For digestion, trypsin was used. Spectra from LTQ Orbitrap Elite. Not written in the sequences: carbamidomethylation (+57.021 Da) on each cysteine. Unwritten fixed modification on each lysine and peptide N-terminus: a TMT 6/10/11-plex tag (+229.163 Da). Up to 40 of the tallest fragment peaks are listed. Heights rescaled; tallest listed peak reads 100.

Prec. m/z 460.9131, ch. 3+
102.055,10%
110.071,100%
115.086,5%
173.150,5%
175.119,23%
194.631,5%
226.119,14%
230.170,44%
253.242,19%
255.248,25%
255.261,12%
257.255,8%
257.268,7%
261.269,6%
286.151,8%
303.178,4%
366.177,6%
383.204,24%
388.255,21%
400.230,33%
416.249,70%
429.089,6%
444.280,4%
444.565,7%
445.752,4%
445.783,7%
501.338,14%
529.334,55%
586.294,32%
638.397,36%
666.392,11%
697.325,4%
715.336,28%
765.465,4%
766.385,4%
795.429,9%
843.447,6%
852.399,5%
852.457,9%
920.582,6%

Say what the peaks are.
175.12: y1 | 303.18: y2 | 400.23: y3 | 586.29: y5 | 715.34: y6 | 852.40: y7 | 416.25: b1 | 529.33: b2 | 666.39: b3 | 795.43: b4 | 852.46: b5 | 286.15: y2-NH3 | 383.20: y3-NH3 | 697.33: y6-H2O | 388.26: a1 | 501.34: a2 | 638.40: a3 | 226.12: internal PQ | 102.06: immonium E | 110.07: immonium H | 230.17: whole tag

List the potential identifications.
WLHEGEPQR
Certainty: high, 99%

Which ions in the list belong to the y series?
y1, y2, y3, y5, y6 and y7.

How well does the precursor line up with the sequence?
From the calculated m/z, 460.9122, an error of +1.9 ppm follows.

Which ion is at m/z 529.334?
The ion b2 gives the peak at m/z 529.334; it corresponds to the first 2 residues (WL), charge 1+.